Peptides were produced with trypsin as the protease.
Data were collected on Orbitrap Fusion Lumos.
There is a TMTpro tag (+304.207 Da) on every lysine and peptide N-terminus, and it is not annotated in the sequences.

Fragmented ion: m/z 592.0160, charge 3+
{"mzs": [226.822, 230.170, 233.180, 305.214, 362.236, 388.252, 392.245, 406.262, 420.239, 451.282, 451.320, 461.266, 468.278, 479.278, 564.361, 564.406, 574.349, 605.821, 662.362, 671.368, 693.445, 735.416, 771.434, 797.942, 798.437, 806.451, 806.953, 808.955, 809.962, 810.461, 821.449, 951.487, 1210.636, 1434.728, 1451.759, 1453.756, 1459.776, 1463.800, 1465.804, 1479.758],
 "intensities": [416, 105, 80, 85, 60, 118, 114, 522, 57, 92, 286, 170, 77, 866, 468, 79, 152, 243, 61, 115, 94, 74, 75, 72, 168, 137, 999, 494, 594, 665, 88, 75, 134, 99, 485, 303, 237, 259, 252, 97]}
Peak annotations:
- 451.320: y_1 +K
- 564.406: y_2 +I
- 693.445: y_3 +E
- 468.278: b_1 +Y
- 1210.636: b_7
- 605.821: b_7^2+
- 662.362: b_8^2+ +I
- 951.487: b_5-NH3
- 305.214: cleaved tag
Rank 1: YNRETLEIK
Estimated confidence: probable, 90%
Molecular formula: C67[13C]14H134N16[15N]4O23 | Theoretical neutral mass: 1773.0282 Da | Matched intensity: 12% | Bonds covered: 4 of 8 | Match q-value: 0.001 | Observed mass: 1773.026 Da